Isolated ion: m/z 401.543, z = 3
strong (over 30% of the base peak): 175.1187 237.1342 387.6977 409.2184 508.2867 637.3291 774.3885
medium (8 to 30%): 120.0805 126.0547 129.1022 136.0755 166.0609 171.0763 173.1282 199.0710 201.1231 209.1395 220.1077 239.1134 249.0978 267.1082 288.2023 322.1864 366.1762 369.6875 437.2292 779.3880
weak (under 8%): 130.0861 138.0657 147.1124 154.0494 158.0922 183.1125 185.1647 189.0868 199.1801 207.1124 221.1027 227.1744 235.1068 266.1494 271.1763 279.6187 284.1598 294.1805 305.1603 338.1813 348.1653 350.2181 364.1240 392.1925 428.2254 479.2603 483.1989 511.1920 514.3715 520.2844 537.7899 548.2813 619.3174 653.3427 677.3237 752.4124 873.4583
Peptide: ESIVHEVSFR [99%]
Mods: none; Chemical formula: C53H83N15O17; Calculated mass: 1201.6091 Da; Cleavages seen: 7 of 9; From protein: Uncharacterized protein (AXG93_4360s1130, A0A176W1C0); Measured neutral mass: 1201.607 Da; Residues whose order the peaks leave open: E1-I3
Fragment annotation: 120.08 (immonium F); 158.09 (y1-NH3+); 173.13 (int. SI-CO); 175.12 (y1+); 183.11 (int. SI-H2O); 189.09 (a2+); 199.07 (b2-H2O+); 201.12 (int. SI); 207.11 (int. SF-CO); 209.14 (int. VH-CO); 235.11 (int. SF); 237.13 (int. VH); 239.11 (int. HE-CO); 249.10 (int. HE-H2O); 267.11 (int. HE); 305.16 (y2-NH3+); 322.19 (y2+); 348.17 (int. VHE-H2O); 350.22 (int. IVH); 366.18 (int. VHE); 387.70 (y6++); 392.19 (y3-NH3+); 409.22 (y3+); 428.23 (y7-H2O++); 437.23 (y7++); 479.26 (int. IVHE); 508.29 (y4+); 548.28 (b5-H2O+); 619.32 (y5-H2O+); 637.33 (y5+); 677.32 (b6-H2O+); 774.39 (y6+); 873.46 (y7+)

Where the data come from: Material from Marchantia polymorpha was analysed. The enzyme used for digestion was trypsin. Which instrument and fragmentation? Orbitrap Exploris 480 and HCD.